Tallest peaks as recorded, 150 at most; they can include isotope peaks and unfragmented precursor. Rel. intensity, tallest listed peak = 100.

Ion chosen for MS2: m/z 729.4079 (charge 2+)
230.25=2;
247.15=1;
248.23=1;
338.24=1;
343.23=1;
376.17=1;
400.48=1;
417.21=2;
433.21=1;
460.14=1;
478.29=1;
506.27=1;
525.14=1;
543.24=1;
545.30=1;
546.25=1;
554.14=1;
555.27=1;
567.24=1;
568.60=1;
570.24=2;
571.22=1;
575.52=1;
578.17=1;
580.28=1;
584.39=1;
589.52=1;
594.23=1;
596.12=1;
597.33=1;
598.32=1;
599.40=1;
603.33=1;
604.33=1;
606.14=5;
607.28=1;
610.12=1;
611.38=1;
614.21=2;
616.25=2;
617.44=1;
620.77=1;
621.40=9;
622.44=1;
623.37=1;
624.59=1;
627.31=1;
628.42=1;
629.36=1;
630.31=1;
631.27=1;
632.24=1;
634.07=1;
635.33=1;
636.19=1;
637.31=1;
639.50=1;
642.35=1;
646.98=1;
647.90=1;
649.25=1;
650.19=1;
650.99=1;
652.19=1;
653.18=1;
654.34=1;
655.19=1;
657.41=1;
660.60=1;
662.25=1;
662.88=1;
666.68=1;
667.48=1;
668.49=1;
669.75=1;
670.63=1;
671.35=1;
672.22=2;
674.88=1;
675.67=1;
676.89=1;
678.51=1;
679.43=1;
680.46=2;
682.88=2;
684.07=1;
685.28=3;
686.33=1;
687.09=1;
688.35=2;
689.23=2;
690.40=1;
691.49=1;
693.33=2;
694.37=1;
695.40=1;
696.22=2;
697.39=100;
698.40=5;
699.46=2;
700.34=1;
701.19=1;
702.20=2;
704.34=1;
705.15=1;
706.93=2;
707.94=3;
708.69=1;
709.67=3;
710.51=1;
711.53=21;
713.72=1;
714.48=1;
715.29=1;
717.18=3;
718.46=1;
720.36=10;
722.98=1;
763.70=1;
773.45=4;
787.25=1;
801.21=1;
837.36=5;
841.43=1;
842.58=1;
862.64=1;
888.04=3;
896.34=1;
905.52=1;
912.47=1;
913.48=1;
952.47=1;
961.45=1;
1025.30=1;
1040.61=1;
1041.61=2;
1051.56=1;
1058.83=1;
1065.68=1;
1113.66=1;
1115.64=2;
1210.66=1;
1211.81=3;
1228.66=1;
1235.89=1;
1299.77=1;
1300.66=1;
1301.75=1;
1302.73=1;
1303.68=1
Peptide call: [TMT6plex]-LYDSM[Oxidation]K[Acetyl]GK[TMT6plex] (90%)
PTMs: a TMT 6/10/11-plex tag on the N-terminus, oxidation on M5, acetylation on K6 and a TMT 6/10/11-plex tag on K8 | Chemical formula: C59[13C]8H110N12[15N]2O19S | Error: +0.8 ppm | Precursor neutral mass: 1456.801 Da | Stretches of unproven order: L1-D3, S4-K8
Annotation:
ion	m/z
b3	621.40
b3 isotope	622.44
precursor-H2O^2+	720.36

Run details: Organism: Homo sapiens. Sample conditions: material: cells; health: high grade serous ovarian cancer; extract: acetyl-lysine peptide enrichment (acetylome); multiplexed conditions: cell line pairs (platinum-sensitive and resistant), carboplatin 8 h, 24 h or vehicle, plus bridge channel. Peptides were generated by digestion with trypsin. The peptide ions were fragmented by CID; the mass spectrometer was Orbitrap Fusion. Fragment tolerance: 0.5 m/z.